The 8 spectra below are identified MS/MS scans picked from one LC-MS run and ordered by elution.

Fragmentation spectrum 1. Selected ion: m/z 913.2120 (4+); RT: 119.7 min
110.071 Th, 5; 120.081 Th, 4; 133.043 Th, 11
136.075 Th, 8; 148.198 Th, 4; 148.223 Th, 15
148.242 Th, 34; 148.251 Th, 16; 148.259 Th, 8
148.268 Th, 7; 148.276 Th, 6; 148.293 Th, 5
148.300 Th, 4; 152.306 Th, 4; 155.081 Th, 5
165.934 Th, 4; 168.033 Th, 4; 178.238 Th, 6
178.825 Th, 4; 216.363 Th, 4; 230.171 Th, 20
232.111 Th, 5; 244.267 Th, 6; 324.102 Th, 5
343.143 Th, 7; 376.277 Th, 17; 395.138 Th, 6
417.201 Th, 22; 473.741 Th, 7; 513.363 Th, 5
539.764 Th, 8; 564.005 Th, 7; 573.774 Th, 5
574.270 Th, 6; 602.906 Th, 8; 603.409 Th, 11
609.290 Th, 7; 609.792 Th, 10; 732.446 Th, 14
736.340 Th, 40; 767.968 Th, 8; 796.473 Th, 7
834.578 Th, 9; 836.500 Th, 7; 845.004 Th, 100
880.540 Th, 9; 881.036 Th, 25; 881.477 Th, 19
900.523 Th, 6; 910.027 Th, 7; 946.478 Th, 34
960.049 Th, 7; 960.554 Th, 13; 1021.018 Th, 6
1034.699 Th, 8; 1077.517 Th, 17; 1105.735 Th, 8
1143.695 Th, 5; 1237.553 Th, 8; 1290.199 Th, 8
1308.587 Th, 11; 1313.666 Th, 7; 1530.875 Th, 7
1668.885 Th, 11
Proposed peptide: [+229.1629]-M[+15.9949]TEEPLMC[+57.0215]AYC[+57.0215]VTEPGAGSDVASIK[+229.1629]TK[+229.1629] with an M+1 precursor (prob. 99%)
Mods: a TMT 6/10/11-plex tag on the N-terminus, oxidation on M1, carbamidomethylation on C8, carbamidomethylation on C11, a TMT 6/10/11-plex tag on K25 and a TMT 6/10/11-plex tag on K27
Molecular formula: C147[13C]12H261N34[15N]3O51S4
Measured neutral mass: 3648.819 Da (M+1 peak)
Identified fragments:
110.071 Th, 5 unknown; 120.081 Th, 4 unknown; 133.043 Th, 11 C(cam) immonium
136.075 Th, 8 Y immonium; 148.198 Th, 4 unknown; 148.223 Th, 15 unknown
148.242 Th, 34 unknown; 148.251 Th, 16 unknown; 148.259 Th, 8 unknown
148.268 Th, 7 unknown; 148.276 Th, 6 unknown; 148.293 Th, 5 unknown
148.300 Th, 4 unknown; 152.306 Th, 4 unknown; 155.081 Th, 5 internal PG
165.934 Th, 4 unknown; 168.033 Th, 4 unknown; 178.238 Th, 6 unknown
178.825 Th, 4 unknown; 216.363 Th, 4 unknown; 230.171 Th, 20 cleaved tag
232.111 Th, 5 unknown; 244.267 Th, 6 unknown; 324.102 Th, 5 internal YC[+57.0215]
343.143 Th, 7 unknown; 376.277 Th, 17 y1; 395.138 Th, 6 internal C[+57.0215]AY
417.201 Th, 22 unknown; 473.741 Th, 7 unknown; 513.363 Th, 5 unknown
539.764 Th, 8 unknown; 564.005 Th, 7 unknown; 573.774 Th, 5 unknown
574.270 Th, 6 unknown; 602.906 Th, 8 y7²⁺; 603.409 Th, 11 y7²⁺ 13C
609.290 Th, 7 unknown; 609.792 Th, 10 unknown; 732.446 Th, 14 y10²⁺
736.340 Th, 40 b4; 767.968 Th, 8 y11²⁺; 796.473 Th, 7 y12²⁺
834.578 Th, 9 y3; 836.500 Th, 7 unknown; 845.004 Th, 100 y13²⁺
880.540 Th, 9 unknown; 881.036 Th, 25 unknown; 881.477 Th, 19 unknown
900.523 Th, 6 y14-H2O²⁺; 910.027 Th, 7 unknown; 946.478 Th, 34 b6
960.049 Th, 7 y15²⁺; 960.554 Th, 13 y15²⁺ 13C; 1021.018 Th, 6 unknown
1034.699 Th, 8 y5; 1077.517 Th, 17 b7; 1105.735 Th, 8 y6
1143.695 Th, 5 unknown; 1237.553 Th, 8 b8; 1290.199 Th, 8 unknown
1308.587 Th, 11 b9; 1313.666 Th, 7 unknown; 1530.875 Th, 7 unknown
1668.885 Th, 11 unknown

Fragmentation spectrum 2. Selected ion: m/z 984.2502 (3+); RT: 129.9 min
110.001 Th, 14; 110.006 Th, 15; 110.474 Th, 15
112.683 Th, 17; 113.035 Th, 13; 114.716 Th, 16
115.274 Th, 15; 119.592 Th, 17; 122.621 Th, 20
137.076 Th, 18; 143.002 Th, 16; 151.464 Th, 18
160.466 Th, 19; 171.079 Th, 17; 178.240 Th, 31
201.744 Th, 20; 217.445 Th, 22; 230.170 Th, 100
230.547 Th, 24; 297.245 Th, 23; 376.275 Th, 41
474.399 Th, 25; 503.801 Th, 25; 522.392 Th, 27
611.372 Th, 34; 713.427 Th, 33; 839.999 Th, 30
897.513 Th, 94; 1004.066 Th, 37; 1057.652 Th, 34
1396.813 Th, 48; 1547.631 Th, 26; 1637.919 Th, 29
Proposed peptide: [+229.1629]-GPQVTGELK[+229.1629]GPGVDVNLGGLNLK[+229.1629] with an M+1 precursor (prob. 90%)
Mods: a TMT 6/10/11-plex tag on the N-terminus, a TMT 6/10/11-plex tag on K9 and a TMT 6/10/11-plex tag on K23
Molecular formula: C123[13C]12H228N31[15N]3O38
Measured neutral mass: 2949.729 Da (M+1 peak)
Identified fragments:
110.001 Th, 14 unknown; 110.006 Th, 15 unknown; 110.474 Th, 15 unknown
112.683 Th, 17 unknown; 113.035 Th, 13 unknown; 114.716 Th, 16 unknown
115.274 Th, 15 unknown; 119.592 Th, 17 unknown; 122.621 Th, 20 unknown
137.076 Th, 18 unknown; 143.002 Th, 16 unknown; 151.464 Th, 18 unknown
160.466 Th, 19 unknown; 171.079 Th, 17 unknown; 178.240 Th, 31 unknown
201.744 Th, 20 unknown; 217.445 Th, 22 unknown; 230.170 Th, 100 cleaved tag
230.547 Th, 24 unknown; 297.245 Th, 23 unknown; 376.275 Th, 41 y1
474.399 Th, 25 unknown; 503.801 Th, 25 unknown; 522.392 Th, 27 unknown
611.372 Th, 34 b4; 713.427 Th, 33 b10²⁺; 839.999 Th, 30 b13²⁺
897.513 Th, 94 b14²⁺; 1004.066 Th, 37 b16²⁺; 1057.652 Th, 34 y8
1396.813 Th, 48 unknown; 1547.631 Th, 26 unknown; 1637.919 Th, 29 unknown

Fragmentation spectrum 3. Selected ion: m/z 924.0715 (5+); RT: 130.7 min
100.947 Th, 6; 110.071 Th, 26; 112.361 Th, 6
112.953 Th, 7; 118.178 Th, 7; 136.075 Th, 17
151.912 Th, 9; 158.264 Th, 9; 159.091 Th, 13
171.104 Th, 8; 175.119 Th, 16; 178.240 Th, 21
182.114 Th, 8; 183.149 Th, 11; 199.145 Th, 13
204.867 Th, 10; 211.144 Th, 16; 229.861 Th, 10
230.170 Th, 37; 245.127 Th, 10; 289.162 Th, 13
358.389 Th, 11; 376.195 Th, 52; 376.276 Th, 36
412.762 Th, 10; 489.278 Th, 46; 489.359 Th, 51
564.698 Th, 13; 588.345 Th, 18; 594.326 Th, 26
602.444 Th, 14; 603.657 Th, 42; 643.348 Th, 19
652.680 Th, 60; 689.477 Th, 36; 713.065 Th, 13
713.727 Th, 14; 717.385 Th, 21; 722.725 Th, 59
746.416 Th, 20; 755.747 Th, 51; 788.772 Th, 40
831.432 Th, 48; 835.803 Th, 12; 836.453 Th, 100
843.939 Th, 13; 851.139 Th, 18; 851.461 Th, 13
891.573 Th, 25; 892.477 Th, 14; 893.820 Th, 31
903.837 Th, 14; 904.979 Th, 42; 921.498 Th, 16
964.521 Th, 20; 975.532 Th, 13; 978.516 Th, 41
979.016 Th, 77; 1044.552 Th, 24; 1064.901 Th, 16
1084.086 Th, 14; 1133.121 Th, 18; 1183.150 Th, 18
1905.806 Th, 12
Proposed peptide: [+229.1629]-AADEVAEGK[+229.1629]LNDHFPLVVWQTGSGTQTNM[+15.9949]NVNEVISNR with an M+1 precursor (prob. 90%)
Mods: a TMT 6/10/11-plex tag on the N-terminus, a TMT 6/10/11-plex tag on K9 and oxidation on M29
Molecular formula: C193[13C]8H318N54[15N]2O66S
Measured neutral mass: 4615.321 Da (M+1 peak)
Identified fragments:
100.947 Th, 6 unknown; 110.071 Th, 26 H immonium; 112.361 Th, 6 unknown
112.953 Th, 7 unknown; 118.178 Th, 7 unknown; 136.075 Th, 17 unknown
151.912 Th, 9 unknown; 158.264 Th, 9 unknown; 159.091 Th, 13 W immonium
171.104 Th, 8 unknown; 175.119 Th, 16 y1; 178.240 Th, 21 unknown
182.114 Th, 8 unknown; 183.149 Th, 11 internal PL-CO; 199.145 Th, 13 internal VV
204.867 Th, 10 unknown; 211.144 Th, 16 internal PL; 229.861 Th, 10 unknown
230.170 Th, 37 cleaved tag; 245.127 Th, 10 internal FP; 289.162 Th, 13 y2
358.389 Th, 11 unknown; 376.195 Th, 52 y3; 376.276 Th, 36 unknown
412.762 Th, 10 unknown; 489.278 Th, 46 y4; 489.359 Th, 51 unknown
564.698 Th, 13 unknown; 588.345 Th, 18 y5; 594.326 Th, 26 unknown
602.444 Th, 14 unknown; 603.657 Th, 42 b13³⁺; 643.348 Th, 19 unknown
652.680 Th, 60 b14³⁺; 689.477 Th, 36 unknown; 713.065 Th, 13 unknown
713.727 Th, 14 unknown; 717.385 Th, 21 y6; 722.725 Th, 59 b16³⁺
746.416 Th, 20 unknown; 755.747 Th, 51 b17³⁺; 788.772 Th, 40 b18³⁺
831.432 Th, 48 y7; 835.803 Th, 12 unknown; 836.453 Th, 100 b12²⁺
843.939 Th, 13 unknown; 851.139 Th, 18 unknown; 851.461 Th, 13 unknown
891.573 Th, 25 unknown; 892.477 Th, 14 unknown; 893.820 Th, 31 unknown
903.837 Th, 14 unknown; 904.979 Th, 42 b13²⁺; 921.498 Th, 16 unknown
964.521 Th, 20 unknown; 975.532 Th, 13 unknown; 978.516 Th, 41 b14²⁺
979.016 Th, 77 b14²⁺ 13C; 1044.552 Th, 24 y9; 1064.901 Th, 16 unknown
1084.086 Th, 14 unknown; 1133.121 Th, 18 b17²⁺; 1183.150 Th, 18 unknown
1905.806 Th, 12 unknown

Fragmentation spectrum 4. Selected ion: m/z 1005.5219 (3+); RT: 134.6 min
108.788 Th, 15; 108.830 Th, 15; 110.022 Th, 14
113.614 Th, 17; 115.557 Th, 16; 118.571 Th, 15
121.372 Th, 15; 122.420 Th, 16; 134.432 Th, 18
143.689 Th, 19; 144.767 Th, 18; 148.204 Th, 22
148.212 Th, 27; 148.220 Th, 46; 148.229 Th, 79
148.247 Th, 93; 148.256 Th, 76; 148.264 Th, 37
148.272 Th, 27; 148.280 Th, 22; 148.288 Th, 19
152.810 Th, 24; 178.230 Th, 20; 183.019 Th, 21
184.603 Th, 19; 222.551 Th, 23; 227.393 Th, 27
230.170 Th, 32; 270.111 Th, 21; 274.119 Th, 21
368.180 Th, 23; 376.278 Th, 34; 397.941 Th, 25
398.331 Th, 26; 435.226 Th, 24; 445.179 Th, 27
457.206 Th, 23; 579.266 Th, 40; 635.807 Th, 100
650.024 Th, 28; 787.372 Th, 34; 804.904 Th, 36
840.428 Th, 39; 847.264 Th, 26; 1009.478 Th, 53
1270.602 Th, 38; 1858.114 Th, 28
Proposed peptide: [+229.1629]-C[+57.0215]YPHPGSELPLQALVLGEGTC[+57.0215]EK[+229.1629] with an M+1 precursor (prob. 90%)
Mods: a TMT 6/10/11-plex tag on the N-terminus, carbamidomethylation on C1, carbamidomethylation on C21 and a TMT 6/10/11-plex tag on K23
Molecular formula: C127[13C]8H215N31[15N]2O40S2
Measured neutral mass: 3013.544 Da (M+1 peak)
Identified fragments:
108.788 Th, 15 unknown; 108.830 Th, 15 unknown; 110.022 Th, 14 unknown
113.614 Th, 17 unknown; 115.557 Th, 16 unknown; 118.571 Th, 15 unknown
121.372 Th, 15 unknown; 122.420 Th, 16 unknown; 134.432 Th, 18 unknown
143.689 Th, 19 unknown; 144.767 Th, 18 unknown; 148.204 Th, 22 unknown
148.212 Th, 27 unknown; 148.220 Th, 46 unknown; 148.229 Th, 79 unknown
148.247 Th, 93 unknown; 148.256 Th, 76 unknown; 148.264 Th, 37 unknown
148.272 Th, 27 unknown; 148.280 Th, 22 unknown; 148.288 Th, 19 unknown
152.810 Th, 24 unknown; 178.230 Th, 20 unknown; 183.019 Th, 21 unknown
184.603 Th, 19 unknown; 222.551 Th, 23 unknown; 227.393 Th, 27 unknown
230.170 Th, 32 cleaved tag; 270.111 Th, 21 unknown; 274.119 Th, 21 unknown
368.180 Th, 23 unknown; 376.278 Th, 34 y1; 397.941 Th, 25 unknown
398.331 Th, 26 unknown; 435.226 Th, 24 unknown; 445.179 Th, 27 unknown
457.206 Th, 23 unknown; 579.266 Th, 40 b8²⁺; 635.807 Th, 100 b9²⁺
650.024 Th, 28 unknown; 787.372 Th, 34 b4; 804.904 Th, 36 b12²⁺
840.428 Th, 39 b13²⁺; 847.264 Th, 26 unknown; 1009.478 Th, 53 y7
1270.602 Th, 38 b9; 1858.114 Th, 28 unknown

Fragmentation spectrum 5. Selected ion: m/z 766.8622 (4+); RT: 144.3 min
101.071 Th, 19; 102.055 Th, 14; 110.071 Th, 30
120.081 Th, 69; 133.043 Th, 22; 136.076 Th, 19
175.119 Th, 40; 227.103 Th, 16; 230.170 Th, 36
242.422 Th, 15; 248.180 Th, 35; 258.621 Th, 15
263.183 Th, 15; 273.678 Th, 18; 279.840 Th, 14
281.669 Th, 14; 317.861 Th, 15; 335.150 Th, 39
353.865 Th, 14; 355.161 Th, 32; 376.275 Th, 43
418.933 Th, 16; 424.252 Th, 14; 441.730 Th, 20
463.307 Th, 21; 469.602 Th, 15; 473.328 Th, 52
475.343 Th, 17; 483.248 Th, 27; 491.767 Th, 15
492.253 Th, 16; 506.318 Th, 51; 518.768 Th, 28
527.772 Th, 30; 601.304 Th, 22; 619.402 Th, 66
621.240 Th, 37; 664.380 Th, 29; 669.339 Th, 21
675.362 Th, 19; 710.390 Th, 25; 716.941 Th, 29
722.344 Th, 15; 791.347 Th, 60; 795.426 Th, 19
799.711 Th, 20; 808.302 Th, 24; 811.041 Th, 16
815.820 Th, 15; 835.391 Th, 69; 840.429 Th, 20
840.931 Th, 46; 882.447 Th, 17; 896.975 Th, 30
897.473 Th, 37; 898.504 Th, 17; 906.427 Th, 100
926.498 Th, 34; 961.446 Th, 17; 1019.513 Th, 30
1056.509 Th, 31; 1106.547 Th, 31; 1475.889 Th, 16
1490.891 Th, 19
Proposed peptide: [+229.1629]-YLLFC[+57.0215]M[+15.9949]ENSAEPEQSLAC[+57.0215]QC[+57.0215]LVR with an M+1 precursor (prob. 90%)
Mods: a TMT 6/10/11-plex tag on the N-terminus, carbamidomethylation on C5, oxidation on M6, carbamidomethylation on C18 and carbamidomethylation on C20
Molecular formula: C127[13C]4H208N33[15N]O42S4
Measured neutral mass: 3063.420 Da (M+1 peak)
Identified fragments:
101.071 Th, 19 Q immonium; 102.055 Th, 14 E immonium; 110.071 Th, 30 unknown
120.081 Th, 69 F immonium; 133.043 Th, 22 C(cam) immonium; 136.076 Th, 19 Y immonium
175.119 Th, 40 y1; 227.103 Th, 16 unknown; 230.170 Th, 36 cleaved tag
242.422 Th, 15 unknown; 248.180 Th, 35 unknown; 258.621 Th, 15 unknown
263.183 Th, 15 unknown; 273.678 Th, 18 unknown; 279.840 Th, 14 unknown
281.669 Th, 14 unknown; 317.861 Th, 15 unknown; 335.150 Th, 39 unknown
353.865 Th, 14 unknown; 355.161 Th, 32 internal PEQ; 376.275 Th, 43 unknown
418.933 Th, 16 unknown; 424.252 Th, 14 unknown; 441.730 Th, 20 unknown
463.307 Th, 21 unknown; 469.602 Th, 15 unknown; 473.328 Th, 52 unknown
475.343 Th, 17 unknown; 483.248 Th, 27 unknown; 491.767 Th, 15 unknown
492.253 Th, 16 unknown; 506.318 Th, 51 b2; 518.768 Th, 28 unknown
527.772 Th, 30 unknown; 601.304 Th, 22 unknown; 619.402 Th, 66 b3
621.240 Th, 37 unknown; 664.380 Th, 29 unknown; 669.339 Th, 21 unknown
675.362 Th, 19 y5; 710.390 Th, 25 unknown; 716.941 Th, 29 unknown
722.344 Th, 15 y12-NH3²⁺; 791.347 Th, 60 unknown; 795.426 Th, 19 unknown
799.711 Th, 20 unknown; 808.302 Th, 24 unknown; 811.041 Th, 16 unknown
815.820 Th, 15 unknown; 835.391 Th, 69 y6; 840.429 Th, 20 unknown
840.931 Th, 46 unknown; 882.447 Th, 17 unknown; 896.975 Th, 30 unknown
897.473 Th, 37 unknown; 898.504 Th, 17 a5; 906.427 Th, 100 y7
926.498 Th, 34 b5; 961.446 Th, 17 unknown; 1019.513 Th, 30 y8
1056.509 Th, 31 unknown; 1106.547 Th, 31 y9; 1475.889 Th, 16 unknown
1490.891 Th, 19 unknown

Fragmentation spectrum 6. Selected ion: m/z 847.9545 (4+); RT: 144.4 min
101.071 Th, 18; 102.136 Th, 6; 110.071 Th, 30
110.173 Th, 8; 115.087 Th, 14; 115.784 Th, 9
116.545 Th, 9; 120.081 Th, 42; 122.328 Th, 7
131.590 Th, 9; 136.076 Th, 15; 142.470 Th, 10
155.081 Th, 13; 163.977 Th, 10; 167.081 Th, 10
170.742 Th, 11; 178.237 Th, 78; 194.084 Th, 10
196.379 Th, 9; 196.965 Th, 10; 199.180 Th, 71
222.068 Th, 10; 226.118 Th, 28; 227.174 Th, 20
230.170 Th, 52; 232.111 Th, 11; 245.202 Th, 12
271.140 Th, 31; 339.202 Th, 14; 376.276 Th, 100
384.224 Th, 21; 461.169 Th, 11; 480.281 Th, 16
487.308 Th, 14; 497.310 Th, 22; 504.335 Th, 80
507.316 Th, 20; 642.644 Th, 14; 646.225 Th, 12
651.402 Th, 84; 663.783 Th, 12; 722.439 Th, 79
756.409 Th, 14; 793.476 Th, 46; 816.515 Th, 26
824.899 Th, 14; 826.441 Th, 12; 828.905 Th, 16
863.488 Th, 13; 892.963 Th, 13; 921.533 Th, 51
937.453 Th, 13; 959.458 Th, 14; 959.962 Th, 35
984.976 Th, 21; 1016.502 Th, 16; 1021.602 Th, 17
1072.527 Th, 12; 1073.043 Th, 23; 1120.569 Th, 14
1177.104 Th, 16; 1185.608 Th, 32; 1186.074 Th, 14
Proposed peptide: LLGNVLVC[+57.0215]VLAHHFGHDFNPQVQAAFQK[+229.1629] (prob. 90%)
Mods: carbamidomethylation on C8 and a TMT 6/10/11-plex tag on K28
Molecular formula: C153[13C]4H239N42[15N]O39S
Measured neutral mass: 3387.789 Da
Identified fragments:
101.071 Th, 18 Q immonium; 102.136 Th, 6 unknown; 110.071 Th, 30 H immonium
110.173 Th, 8 unknown; 115.087 Th, 14 unknown; 115.784 Th, 9 unknown
116.545 Th, 9 unknown; 120.081 Th, 42 F immonium; 122.328 Th, 7 unknown
131.590 Th, 9 unknown; 136.076 Th, 15 unknown; 142.470 Th, 10 unknown
155.081 Th, 13 unknown; 163.977 Th, 10 unknown; 167.081 Th, 10 unknown
170.742 Th, 11 unknown; 178.237 Th, 78 unknown; 194.084 Th, 10 unknown
196.379 Th, 9 unknown; 196.965 Th, 10 unknown; 199.180 Th, 71 a2
222.068 Th, 10 unknown; 226.118 Th, 28 internal PQ; 227.174 Th, 20 b2
230.170 Th, 52 cleaved tag; 232.111 Th, 11 unknown; 245.202 Th, 12 unknown
271.140 Th, 31 internal GNV; 339.202 Th, 14 unknown; 376.276 Th, 100 y1
384.224 Th, 21 internal LGNV; 461.169 Th, 11 unknown; 480.281 Th, 16 b5-NH3
487.308 Th, 14 y2-NH3; 497.310 Th, 22 b5; 504.335 Th, 80 y2
507.316 Th, 20 unknown; 642.644 Th, 14 unknown; 646.225 Th, 12 unknown
651.402 Th, 84 y3; 663.783 Th, 12 unknown; 722.439 Th, 79 y4
756.409 Th, 14 unknown; 793.476 Th, 46 y5; 816.515 Th, 26 unknown
824.899 Th, 14 unknown; 826.441 Th, 12 unknown; 828.905 Th, 16 unknown
863.488 Th, 13 unknown; 892.963 Th, 13 unknown; 921.533 Th, 51 y6
937.453 Th, 13 unknown; 959.458 Th, 14 unknown; 959.962 Th, 35 unknown
984.976 Th, 21 unknown; 1016.502 Th, 16 unknown; 1021.602 Th, 17 unknown
1072.527 Th, 12 unknown; 1073.043 Th, 23 unknown; 1120.569 Th, 14 unknown
1177.104 Th, 16 unknown; 1185.608 Th, 32 unknown; 1186.074 Th, 14 unknown

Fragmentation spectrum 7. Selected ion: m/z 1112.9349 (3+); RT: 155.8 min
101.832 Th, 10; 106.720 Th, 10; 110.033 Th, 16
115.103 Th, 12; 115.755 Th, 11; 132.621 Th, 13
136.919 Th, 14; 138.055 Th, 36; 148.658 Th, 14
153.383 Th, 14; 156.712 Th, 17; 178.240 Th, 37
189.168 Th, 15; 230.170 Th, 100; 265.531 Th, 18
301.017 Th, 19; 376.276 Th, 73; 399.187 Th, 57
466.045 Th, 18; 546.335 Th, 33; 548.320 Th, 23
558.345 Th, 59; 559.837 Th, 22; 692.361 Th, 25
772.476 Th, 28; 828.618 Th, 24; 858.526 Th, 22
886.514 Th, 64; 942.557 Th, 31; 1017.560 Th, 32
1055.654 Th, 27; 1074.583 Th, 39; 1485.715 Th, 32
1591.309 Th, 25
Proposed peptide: [+229.1629]-ISQLTNMGPTELLIEMEDWK[+229.1629]GDK[+229.1629] with an M+1 precursor (prob. 90%)
Mods: a TMT 6/10/11-plex tag on the N-terminus, a TMT 6/10/11-plex tag on K20 and a TMT 6/10/11-plex tag on K23
Molecular formula: C139[13C]12H246N31[15N]3O45S2
Measured neutral mass: 3335.783 Da (M+1 peak)
Identified fragments:
101.832 Th, 10 unknown; 106.720 Th, 10 unknown; 110.033 Th, 16 unknown
115.103 Th, 12 unknown; 115.755 Th, 11 unknown; 132.621 Th, 13 unknown
136.919 Th, 14 unknown; 138.055 Th, 36 unknown; 148.658 Th, 14 unknown
153.383 Th, 14 unknown; 156.712 Th, 17 unknown; 178.240 Th, 37 unknown
189.168 Th, 15 unknown; 230.170 Th, 100 cleaved tag; 265.531 Th, 18 unknown
301.017 Th, 19 unknown; 376.276 Th, 73 y1; 399.187 Th, 57 unknown
466.045 Th, 18 unknown; 546.335 Th, 33 y5²⁺; 548.320 Th, 23 y3
558.345 Th, 59 b3; 559.837 Th, 22 unknown; 692.361 Th, 25 unknown
772.476 Th, 28 b5; 828.618 Th, 24 unknown; 858.526 Th, 22 a6
886.514 Th, 64 b6; 942.557 Th, 31 unknown; 1017.560 Th, 32 b7
1055.654 Th, 27 unknown; 1074.583 Th, 39 b8; 1485.715 Th, 32 unknown
1591.309 Th, 25 unknown

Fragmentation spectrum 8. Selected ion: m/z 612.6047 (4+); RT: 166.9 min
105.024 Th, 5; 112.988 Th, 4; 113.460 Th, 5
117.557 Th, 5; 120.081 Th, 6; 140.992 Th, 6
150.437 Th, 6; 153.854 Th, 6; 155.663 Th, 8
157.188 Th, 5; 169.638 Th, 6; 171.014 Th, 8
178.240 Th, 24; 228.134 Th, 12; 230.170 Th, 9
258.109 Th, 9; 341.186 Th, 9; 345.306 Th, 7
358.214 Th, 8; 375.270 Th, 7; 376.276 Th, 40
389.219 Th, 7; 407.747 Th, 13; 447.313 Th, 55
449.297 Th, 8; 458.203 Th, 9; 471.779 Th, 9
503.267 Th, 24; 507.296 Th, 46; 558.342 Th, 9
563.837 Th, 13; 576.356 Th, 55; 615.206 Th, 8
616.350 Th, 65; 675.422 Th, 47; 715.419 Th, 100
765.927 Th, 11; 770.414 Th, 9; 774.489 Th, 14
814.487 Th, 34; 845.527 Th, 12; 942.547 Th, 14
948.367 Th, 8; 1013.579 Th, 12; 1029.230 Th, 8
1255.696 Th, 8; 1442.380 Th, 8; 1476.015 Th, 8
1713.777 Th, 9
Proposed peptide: [+229.1629]-SGELVVQALEQFAAVVEAK[+229.1629] with an M+1 precursor (prob. 99%)
Mods: a TMT 6/10/11-plex tag on the N-terminus and a TMT 6/10/11-plex tag on K19
Molecular formula: C105[13C]8H186N24[15N]2O33
Measured neutral mass: 2446.390 Da (M+1 peak)
Identified fragments:
105.024 Th, 5 unknown; 112.988 Th, 4 unknown; 113.460 Th, 5 unknown
117.557 Th, 5 unknown; 120.081 Th, 6 F immonium; 140.992 Th, 6 unknown
150.437 Th, 6 unknown; 153.854 Th, 6 unknown; 155.663 Th, 8 unknown
157.188 Th, 5 unknown; 169.638 Th, 6 unknown; 171.014 Th, 8 unknown
178.240 Th, 24 unknown; 228.134 Th, 12 internal VQ; 230.170 Th, 9 cleaved tag
258.109 Th, 9 internal EQ; 341.186 Th, 9 unknown; 345.306 Th, 7 unknown
358.214 Th, 8 unknown; 375.270 Th, 7 unknown; 376.276 Th, 40 y1
389.219 Th, 7 internal FAAV; 407.747 Th, 13 unknown; 447.313 Th, 55 y2
449.297 Th, 8 unknown; 458.203 Th, 9 unknown; 471.779 Th, 9 unknown
503.267 Th, 24 b3; 507.296 Th, 46 unknown; 558.342 Th, 9 y3-H2O
563.837 Th, 13 unknown; 576.356 Th, 55 y3; 615.206 Th, 8 unknown
616.350 Th, 65 b4; 675.422 Th, 47 y4; 715.419 Th, 100 b5
765.927 Th, 11 unknown; 770.414 Th, 9 unknown; 774.489 Th, 14 y5
814.487 Th, 34 b6; 845.527 Th, 12 y6; 942.547 Th, 14 b7
948.367 Th, 8 unknown; 1013.579 Th, 12 b8; 1029.230 Th, 8 unknown
1255.696 Th, 8 unknown; 1442.380 Th, 8 unknown; 1476.015 Th, 8 unknown
1713.777 Th, 9 unknown

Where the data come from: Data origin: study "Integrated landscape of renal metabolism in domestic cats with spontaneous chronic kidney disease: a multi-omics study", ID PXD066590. This sample is of Felis catus origin. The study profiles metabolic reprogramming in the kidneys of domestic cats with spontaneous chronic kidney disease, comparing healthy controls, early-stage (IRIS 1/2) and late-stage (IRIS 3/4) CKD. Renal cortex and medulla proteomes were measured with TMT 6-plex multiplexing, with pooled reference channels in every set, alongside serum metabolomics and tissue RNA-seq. Sample details: material: kidney medulla. Proteins were subjected to digestion with trypsin. Instrument of acquisition: Orbitrap Fusion Lumos.